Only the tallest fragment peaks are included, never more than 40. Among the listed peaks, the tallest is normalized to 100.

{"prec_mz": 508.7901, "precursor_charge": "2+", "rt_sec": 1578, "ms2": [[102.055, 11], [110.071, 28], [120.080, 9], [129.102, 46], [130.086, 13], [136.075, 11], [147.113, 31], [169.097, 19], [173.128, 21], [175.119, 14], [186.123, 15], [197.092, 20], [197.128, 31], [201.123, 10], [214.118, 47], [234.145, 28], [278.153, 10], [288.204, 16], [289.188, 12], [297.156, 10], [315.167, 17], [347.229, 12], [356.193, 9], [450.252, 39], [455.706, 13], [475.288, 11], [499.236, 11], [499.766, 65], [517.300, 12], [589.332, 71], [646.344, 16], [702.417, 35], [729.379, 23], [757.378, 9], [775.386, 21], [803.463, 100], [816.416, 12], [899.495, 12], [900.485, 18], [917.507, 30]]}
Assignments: y1-H2O (129.102); y1-NH3 (130.086); y1 (147.113); int LS-CO (173.128); a2 (186.123); b2-NH3 (197.092); int LS (201.123); b2 (214.118); y2 (234.145); b3-H2O (297.156); b3 (315.167); y3 (347.229); int LNQ (356.193); y8-H2O 2+ (450.252); y4 (475.288); y5 (589.332); y6 (702.417); y7 (803.463); y8-H2O (899.495); y8-NH3 (900.485); y8 (917.507)
Potential peptides: {"VNTLNQLSK": "99%"}
PTMs: none; Molecular formula: C43H77N13O15; Calculated mass: 1015.5662 Da; Backbone bonds with an ion: 8 of 8; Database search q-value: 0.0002; Measured neutral mass: 1015.566 Da

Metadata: Species: Sus scrofa. The study compares the proteomes of decellularized extracellular matrix (dECM) biomaterials from two porcine tissue sources. Native vocal fold tissue, vocal fold dECM, and a commercial small intestinal submucosa dECM were each analysed in six runs. Experimental condition: material: vocal fold; treatment: decellularized. Proteolysis: trypsin. Instrument used: Orbitrap Fusion.